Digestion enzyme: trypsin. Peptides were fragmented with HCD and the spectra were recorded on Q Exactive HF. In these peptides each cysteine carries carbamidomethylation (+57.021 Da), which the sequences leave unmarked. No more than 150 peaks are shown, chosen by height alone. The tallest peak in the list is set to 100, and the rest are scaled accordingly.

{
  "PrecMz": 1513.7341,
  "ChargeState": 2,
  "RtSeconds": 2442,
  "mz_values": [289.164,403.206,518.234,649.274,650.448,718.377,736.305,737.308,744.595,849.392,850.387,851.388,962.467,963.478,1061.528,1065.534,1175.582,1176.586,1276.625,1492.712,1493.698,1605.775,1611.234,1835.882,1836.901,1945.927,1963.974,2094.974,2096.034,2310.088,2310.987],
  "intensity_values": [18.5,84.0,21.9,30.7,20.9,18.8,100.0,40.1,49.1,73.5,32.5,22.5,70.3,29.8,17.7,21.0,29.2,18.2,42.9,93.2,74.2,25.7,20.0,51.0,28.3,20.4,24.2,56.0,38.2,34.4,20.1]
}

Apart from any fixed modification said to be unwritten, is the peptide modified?
No, none to report.

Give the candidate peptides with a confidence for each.
  LYQAELSQMQTQISETNVILSMDNNR 99%

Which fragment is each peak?
y2 = 289.16; y3 = 403.21; y4 = 518.23; y5 = 649.27; b6 = 718.38; y6 = 736.31; y6 13C = 737.31; y7 = 849.39; y7 13C = 850.39; y7 13C2 = 851.39; y8 = 962.47; y8 13C = 963.48; y9 = 1061.53; y10 = 1175.58; y10 13C = 1176.59; y11 = 1276.63; y13 = 1492.71; y14 = 1605.78; y17-NH3 = 1945.93

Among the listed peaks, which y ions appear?
y2, y3, y4, y5, y6, y7, y8, y9, y10, y11, y13 and y14.

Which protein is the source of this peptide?
Keratin, type II cytoskeletal 1 (KRT1, P04264, Homo sapiens), residues 318 to 343.

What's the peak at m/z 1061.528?
At m/z 1061.528 the ion is y9, which denotes the last 9 residues (VILSMDNNR), charge 1+.

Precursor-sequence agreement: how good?
By calculation the m/z is 1513.7315, which means an error of +1.7 ppm.